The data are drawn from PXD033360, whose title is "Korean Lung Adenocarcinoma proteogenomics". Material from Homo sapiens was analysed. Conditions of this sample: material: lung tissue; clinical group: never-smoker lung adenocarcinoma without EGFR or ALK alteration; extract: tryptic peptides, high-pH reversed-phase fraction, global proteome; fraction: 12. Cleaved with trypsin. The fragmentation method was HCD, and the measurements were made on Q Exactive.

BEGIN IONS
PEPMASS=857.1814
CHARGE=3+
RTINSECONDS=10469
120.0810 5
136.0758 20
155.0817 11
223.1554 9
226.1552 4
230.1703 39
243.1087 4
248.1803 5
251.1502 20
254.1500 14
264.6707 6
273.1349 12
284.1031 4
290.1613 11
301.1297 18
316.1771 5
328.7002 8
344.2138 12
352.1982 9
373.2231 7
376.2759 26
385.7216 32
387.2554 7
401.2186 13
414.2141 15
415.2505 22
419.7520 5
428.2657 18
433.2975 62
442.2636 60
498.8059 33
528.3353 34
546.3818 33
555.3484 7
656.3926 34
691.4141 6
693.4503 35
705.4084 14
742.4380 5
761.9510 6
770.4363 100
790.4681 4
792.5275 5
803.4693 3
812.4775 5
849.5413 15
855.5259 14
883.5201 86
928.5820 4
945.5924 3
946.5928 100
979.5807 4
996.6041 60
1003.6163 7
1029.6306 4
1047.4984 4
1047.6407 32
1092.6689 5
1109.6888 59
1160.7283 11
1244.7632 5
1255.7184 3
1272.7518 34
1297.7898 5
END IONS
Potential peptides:
  (tmt)-NALQNIILYHLTPGVFIGK(tmt)	very strong, 99%
Precursor error: +1.0 ppm
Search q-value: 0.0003
Protein match: Periostin (POSTN, Q15063)
Position in protein: 557-575
Residues the ladder does not order: G14-V15
Assigned peaks: immonium F at 120.08, immonium Y at 136.08, internal-PG at 155.08, internal-HL-CO at 223.16, cleaved tag at 230.17, internal-QN at 243.11, internal-HL at 251.15, internal-PGV at 254.15, internal-YH-CO at 273.13, internal-YH at 301.13, b1 at 344.21, internal-HLT at 352.20, y1 at 376.28, a2 at 387.26, internal-PGVF at 401.22, internal-LYH at 414.21, b2 at 415.25, y2 at 433.30, b3 at 528.34, y3 at 546.38, b4 at 656.39, y4 at 693.45, b10^2+ at 705.41, a5 at 742.44, b11^2+ at 761.95, b5 at 770.44, b12-H2O^2+ at 803.47, b12^2+ at 812.48, y6 at 849.54, a6 at 855.53, b6 at 883.52, y7 at 946.59, b7-NH3 at 979.58, b7 at 996.60, y8-H2O at 1029.63, y8 at 1047.64, b8-NH3 at 1092.67, b8 at 1109.69, y9 at 1160.73, a9 at 1244.76, b9-NH3 at 1255.72, b9 at 1272.75, y10 at 1297.79